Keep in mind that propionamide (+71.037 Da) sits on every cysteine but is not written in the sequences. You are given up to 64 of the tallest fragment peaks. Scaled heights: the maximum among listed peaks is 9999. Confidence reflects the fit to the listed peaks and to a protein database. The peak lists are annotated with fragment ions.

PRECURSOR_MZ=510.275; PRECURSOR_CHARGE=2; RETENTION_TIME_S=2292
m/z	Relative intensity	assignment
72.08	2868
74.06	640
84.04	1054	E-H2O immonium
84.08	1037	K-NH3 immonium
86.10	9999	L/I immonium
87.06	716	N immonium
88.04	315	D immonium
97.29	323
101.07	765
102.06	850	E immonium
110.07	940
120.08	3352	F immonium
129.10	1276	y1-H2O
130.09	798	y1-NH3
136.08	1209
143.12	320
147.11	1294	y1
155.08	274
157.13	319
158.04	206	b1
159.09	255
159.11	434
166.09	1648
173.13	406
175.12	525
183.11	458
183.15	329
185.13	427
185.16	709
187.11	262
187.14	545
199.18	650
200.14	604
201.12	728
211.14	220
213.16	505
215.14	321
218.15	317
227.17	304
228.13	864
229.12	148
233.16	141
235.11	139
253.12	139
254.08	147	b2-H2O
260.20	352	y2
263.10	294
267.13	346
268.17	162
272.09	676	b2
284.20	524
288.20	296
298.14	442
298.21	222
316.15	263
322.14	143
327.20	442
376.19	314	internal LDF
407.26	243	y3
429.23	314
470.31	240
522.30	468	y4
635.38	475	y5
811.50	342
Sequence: [Formyl]-ENLLDFIK [moderate, 75%]; else none of these [very weak, 25%]

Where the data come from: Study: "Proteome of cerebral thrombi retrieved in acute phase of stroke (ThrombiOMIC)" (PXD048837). The sample derives from Homo sapiens. Sample conditions: material: cerebral thrombus; clinical group: acute ischemic stroke with large vessel occlusion; treatment: mechanical thrombectomy; extract: gel portion 130-40 kDa, in-gel tryptic digest. The peptides come from proteins digested with trypsin. The peptide ions were fragmented by HCD; the mass spectrometer was Q Exactive.